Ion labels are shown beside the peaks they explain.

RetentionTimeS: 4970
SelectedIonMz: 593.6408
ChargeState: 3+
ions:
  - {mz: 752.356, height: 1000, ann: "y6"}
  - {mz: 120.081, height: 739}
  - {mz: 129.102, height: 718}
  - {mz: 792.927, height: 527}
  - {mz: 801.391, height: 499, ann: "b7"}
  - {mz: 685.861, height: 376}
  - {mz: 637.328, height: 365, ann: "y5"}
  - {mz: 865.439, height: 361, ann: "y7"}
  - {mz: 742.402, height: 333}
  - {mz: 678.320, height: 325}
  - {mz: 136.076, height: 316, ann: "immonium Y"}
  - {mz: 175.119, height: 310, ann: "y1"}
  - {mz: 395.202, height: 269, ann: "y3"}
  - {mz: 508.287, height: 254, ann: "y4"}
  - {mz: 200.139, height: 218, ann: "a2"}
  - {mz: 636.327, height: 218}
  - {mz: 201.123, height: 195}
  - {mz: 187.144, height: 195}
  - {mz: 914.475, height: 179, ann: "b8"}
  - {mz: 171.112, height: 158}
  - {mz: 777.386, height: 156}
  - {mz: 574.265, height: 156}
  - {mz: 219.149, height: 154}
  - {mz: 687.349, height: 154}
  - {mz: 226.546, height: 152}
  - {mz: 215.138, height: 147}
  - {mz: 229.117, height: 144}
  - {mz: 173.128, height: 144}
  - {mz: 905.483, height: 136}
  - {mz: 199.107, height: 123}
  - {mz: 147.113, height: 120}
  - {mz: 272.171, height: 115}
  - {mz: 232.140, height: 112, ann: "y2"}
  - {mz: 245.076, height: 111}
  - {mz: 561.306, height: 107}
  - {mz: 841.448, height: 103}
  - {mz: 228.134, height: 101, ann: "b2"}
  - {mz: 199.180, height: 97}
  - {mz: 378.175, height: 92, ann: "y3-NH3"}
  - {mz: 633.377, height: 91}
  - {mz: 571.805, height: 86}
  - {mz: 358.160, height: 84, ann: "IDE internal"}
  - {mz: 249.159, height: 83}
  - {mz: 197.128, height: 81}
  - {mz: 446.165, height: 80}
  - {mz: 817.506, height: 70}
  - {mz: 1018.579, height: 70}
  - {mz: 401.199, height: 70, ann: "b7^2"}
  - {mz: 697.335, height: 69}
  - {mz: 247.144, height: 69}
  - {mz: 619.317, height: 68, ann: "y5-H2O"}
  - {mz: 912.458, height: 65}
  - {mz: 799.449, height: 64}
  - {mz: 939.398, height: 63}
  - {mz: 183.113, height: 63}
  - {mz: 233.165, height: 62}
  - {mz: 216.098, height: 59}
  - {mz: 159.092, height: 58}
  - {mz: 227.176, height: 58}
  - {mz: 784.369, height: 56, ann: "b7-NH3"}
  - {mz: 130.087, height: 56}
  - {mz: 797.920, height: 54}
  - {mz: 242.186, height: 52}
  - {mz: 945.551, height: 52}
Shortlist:
  NLKC[Carbamidomethyl]GIDIIDEIYGR	0.99
Modifications: carbamidomethylation on C4
Formula: C77H127N21O25S
Theoretical neutral mass: 1777.9033 Da
Precursor error: -1.5 ppm
Explained intensity: 37%
Backbone bonds with an ion: 9 of 14
Organism: Fervidobacterium pennivorans
Precursor neutral mass: 1777.901 Da
Residues whose order the peaks leave open: N1-L2, K3-D7

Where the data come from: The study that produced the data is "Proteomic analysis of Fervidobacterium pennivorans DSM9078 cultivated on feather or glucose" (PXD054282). The biological material was derived from Fervidobacterium pennivorans DSM 9078. The sample: strain: DSM 9078; genome: CP003260. Enzymatic digestion was performed using trypsin. What were the spectra measured on? Orbitrap Exploris 480.